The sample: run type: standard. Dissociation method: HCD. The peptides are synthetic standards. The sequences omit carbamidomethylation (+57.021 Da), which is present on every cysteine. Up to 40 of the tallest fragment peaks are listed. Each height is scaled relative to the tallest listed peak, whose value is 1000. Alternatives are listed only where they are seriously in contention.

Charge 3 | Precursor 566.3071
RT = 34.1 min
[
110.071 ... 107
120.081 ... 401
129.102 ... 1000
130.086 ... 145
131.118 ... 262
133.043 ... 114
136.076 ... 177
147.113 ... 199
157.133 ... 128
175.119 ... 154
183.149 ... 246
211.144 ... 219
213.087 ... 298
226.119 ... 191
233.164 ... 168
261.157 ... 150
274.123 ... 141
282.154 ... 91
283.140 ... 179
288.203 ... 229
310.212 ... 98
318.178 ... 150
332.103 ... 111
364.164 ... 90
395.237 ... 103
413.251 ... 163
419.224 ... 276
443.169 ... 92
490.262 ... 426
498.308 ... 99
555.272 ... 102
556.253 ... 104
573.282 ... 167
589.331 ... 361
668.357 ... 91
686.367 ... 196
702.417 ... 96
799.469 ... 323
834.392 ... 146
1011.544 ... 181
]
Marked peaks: 147.113 = y1, 261.157 = y2, 318.178 = y3, 419.224 = y4, 490.262 = y5, 589.331 = y6, 702.417 = y7, 799.469 = y8, 1011.544 = y10, 274.123 = b2, 573.282 = b5, 686.367 = b6, 129.102 = y1-H2O, 130.086 = y1-NH3, 555.272 = b5-H2O, 556.253 = b5-NH3, 668.357 = b6-H2O, 310.212 = int. PLV, 332.103 = int. CGN, 413.251 = int. GNKI, 133.043 = Imm-C(cam)
Assignment: LCGNKIPDPLVATGNK
Confidence in the match: 0.99
Alternatives: nothing close
Modifications: only the fixed ones
Error: +1.0 ppm
Intensity explained: 58%
Cleavages seen: 11 of 15
Precursor neutral mass: 1695.899 Da
Order not shown by the fragments: L1-C2, G3-K5, P7-D8